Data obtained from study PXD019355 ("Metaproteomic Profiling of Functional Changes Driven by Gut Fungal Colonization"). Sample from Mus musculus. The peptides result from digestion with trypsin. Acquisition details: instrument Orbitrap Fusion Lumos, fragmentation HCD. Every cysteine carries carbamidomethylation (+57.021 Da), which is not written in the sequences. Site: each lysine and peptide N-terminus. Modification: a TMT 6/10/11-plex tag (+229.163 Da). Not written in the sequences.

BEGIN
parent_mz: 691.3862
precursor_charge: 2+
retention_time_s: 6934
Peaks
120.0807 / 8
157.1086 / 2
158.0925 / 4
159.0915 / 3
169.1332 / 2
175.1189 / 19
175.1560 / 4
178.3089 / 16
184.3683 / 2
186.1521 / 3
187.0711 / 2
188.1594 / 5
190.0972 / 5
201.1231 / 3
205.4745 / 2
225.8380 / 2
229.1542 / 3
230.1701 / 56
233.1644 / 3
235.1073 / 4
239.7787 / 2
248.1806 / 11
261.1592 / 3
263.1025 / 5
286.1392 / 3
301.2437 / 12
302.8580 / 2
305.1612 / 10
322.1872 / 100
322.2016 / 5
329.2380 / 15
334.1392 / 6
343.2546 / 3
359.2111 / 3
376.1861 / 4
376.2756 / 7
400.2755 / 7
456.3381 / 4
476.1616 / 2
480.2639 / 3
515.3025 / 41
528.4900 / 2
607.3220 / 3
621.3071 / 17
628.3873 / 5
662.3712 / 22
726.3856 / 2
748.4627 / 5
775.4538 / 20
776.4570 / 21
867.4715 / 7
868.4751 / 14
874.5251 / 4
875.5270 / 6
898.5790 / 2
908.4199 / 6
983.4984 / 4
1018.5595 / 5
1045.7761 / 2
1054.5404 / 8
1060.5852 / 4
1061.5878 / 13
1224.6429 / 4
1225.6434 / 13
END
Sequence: VADFLVADFR [almost certain]
Modifications: only the fixed ones; Molecular formula: C62[13C]4H101N14[15N]O17; Protein: Ketohexokinase (Khk, P97328); Location: 68-77; Taxon: Mus musculus
Peak labels: {"175.1189": "y1", "322.1872": "y2", "607.3220": "y5", "867.4715": "y7", "329.2380": "b1", "400.2755": "b2", "515.3025": "b3", "662.3712": "b4", "775.4538": "b5", "874.5251": "b6", "1060.5852": "b8", "157.1086": "y1-18", "158.0925": "y1-17", "305.1612": "y2-17", "301.2437": "a1", "187.0711": "internal-AD", "233.1644": "internal-FL-28", "235.1073": "internal-DF-28", "261.1592": "internal-FL", "263.1025": "internal-DF", "286.1392": "internal-VAD", "334.1392": "internal-ADF", "376.1861": "internal-DFL", "120.0807": "imm F", "230.1701": "intact tag"}